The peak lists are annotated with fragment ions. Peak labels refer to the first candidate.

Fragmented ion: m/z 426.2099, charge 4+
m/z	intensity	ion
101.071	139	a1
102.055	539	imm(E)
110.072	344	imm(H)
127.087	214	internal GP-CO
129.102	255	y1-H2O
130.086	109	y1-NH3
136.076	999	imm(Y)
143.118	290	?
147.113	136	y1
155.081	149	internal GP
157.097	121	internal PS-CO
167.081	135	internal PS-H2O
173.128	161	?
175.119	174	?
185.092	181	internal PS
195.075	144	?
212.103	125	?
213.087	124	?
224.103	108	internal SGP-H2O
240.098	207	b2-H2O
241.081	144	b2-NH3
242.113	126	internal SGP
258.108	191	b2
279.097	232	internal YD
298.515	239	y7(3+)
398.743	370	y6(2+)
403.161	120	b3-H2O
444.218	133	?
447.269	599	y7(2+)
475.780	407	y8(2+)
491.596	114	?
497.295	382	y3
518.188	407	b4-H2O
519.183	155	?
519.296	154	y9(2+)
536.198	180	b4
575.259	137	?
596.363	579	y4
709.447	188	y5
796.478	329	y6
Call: QEYDESGPSIVH(+57.02)RK, fair, 75%

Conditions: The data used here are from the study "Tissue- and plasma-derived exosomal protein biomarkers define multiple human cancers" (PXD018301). Species listed for the study: Homo sapiens and Mus musculus. Experimental condition: strain: 4T1 (breast cancer cell line); material: exosomes from cell culture supernatant; extract: sequential ultracentrifugation, tryptic digest. The enzyme used for digestion was trypsin. Fragmentation technique: HCD.